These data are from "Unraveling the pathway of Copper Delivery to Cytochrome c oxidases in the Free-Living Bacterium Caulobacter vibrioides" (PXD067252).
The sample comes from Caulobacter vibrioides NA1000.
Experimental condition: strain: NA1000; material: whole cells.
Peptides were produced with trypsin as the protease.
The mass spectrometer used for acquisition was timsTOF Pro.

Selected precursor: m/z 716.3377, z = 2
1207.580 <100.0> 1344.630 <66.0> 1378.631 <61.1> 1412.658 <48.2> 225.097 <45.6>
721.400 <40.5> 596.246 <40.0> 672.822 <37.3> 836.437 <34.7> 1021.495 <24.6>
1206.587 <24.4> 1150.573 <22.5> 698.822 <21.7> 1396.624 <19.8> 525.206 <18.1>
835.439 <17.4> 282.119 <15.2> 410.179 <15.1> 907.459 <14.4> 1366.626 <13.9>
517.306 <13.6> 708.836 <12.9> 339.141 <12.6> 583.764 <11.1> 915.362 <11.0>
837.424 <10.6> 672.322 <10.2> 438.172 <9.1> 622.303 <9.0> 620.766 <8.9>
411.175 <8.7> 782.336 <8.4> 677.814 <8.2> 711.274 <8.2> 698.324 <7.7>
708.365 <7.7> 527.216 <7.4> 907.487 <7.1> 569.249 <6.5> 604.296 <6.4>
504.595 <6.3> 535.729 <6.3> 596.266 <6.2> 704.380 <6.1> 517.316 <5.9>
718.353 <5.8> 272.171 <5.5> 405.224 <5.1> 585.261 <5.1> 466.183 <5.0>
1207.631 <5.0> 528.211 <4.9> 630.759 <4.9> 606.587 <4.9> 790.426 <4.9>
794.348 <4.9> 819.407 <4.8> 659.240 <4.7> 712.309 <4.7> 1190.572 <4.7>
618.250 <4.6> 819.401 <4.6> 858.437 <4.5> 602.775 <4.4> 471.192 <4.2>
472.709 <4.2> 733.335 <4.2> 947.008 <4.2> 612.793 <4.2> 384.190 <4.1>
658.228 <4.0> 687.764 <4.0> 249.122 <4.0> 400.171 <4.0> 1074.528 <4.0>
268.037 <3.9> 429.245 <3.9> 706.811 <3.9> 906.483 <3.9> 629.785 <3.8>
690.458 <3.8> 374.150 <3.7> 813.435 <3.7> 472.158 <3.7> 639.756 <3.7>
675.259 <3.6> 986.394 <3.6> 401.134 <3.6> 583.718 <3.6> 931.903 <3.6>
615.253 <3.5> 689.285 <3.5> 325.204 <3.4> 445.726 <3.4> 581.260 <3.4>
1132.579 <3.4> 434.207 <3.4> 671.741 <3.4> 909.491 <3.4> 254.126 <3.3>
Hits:
1) SHGGADAN[+0.9840]GFASAIR | 99%
PTMs: deamidation on N8; Molecular formula: C59H90N20O22; Calculated mass: 1430.6539 Da; Precursor error: +4.9 ppm; Explained intensity: 46%; Backbone bonds with an ion: 10 of 14; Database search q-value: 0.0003; From protein: Phosphate acyltransferase (plsX, Q9A8I5); Taxon: Caulobacter vibrioides; Order taken from the database: G9-F10, S12-R15
Labelled peaks: b2 at 225.097, a3 at 254.126, b3 at 282.119, b4 at 339.141, b5 at 410.179, y4-NH3 at 429.245, y9-NH3++ at 445.726, y5 at 517.306, b6 at 525.206, b12-H2O++ at 528.211, b7 at 596.246, y13++ at 604.296, b14-NH3++ at 620.766, y14++ at 672.822, y7-NH3 at 704.380, b8 at 711.274, y7 at 721.400, y8-NH3 at 819.401, y8 at 836.437, y9 at 907.459, b10 at 915.362, b11 at 986.394, y13 at 1207.580, y14 at 1344.630